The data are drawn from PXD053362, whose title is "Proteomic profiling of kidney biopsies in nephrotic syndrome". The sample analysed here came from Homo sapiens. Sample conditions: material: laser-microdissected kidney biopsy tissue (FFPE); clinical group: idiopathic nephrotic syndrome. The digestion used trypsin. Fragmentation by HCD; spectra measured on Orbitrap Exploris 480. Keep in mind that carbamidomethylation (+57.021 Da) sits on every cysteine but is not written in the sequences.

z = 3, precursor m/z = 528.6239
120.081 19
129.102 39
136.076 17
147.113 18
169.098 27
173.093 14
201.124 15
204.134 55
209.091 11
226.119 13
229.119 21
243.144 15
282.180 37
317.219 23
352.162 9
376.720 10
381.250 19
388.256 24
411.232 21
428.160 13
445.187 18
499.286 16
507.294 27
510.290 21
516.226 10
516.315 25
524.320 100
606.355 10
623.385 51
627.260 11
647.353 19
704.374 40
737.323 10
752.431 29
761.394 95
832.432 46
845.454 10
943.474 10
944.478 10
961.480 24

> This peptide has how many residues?
16 residues in total.

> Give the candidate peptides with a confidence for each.
NKPAIVEAGGMQALGK (near certain, 99%)

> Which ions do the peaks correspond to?
524.320 -> b5; 761.394 -> y8; 204.134 -> y2; 623.385 -> b6; 832.432 -> y9; 704.374 -> y7; 129.102 -> y1-H2O; 282.180 -> PAI internal; 752.431 -> b7; 507.294 -> b5-NH3; 169.098 -> PA internal; 516.315 -> y5; 388.256 -> y4; 961.480 -> y10; 317.219 -> y3; 229.119 -> VE internal; 510.290 -> PAIVE internal; 411.232 -> b4; 647.353 -> y6; 381.250 -> PAIV internal; 147.113 -> y1; 499.286 -> y5-NH3; 243.144 -> b2; 201.124 -> VE-CO internal; 226.119 -> b2-NH3; 606.355 -> b6-NH3; 376.720 -> b7++; 944.478 -> y10-H2O M+1; 943.474 -> y10-H2O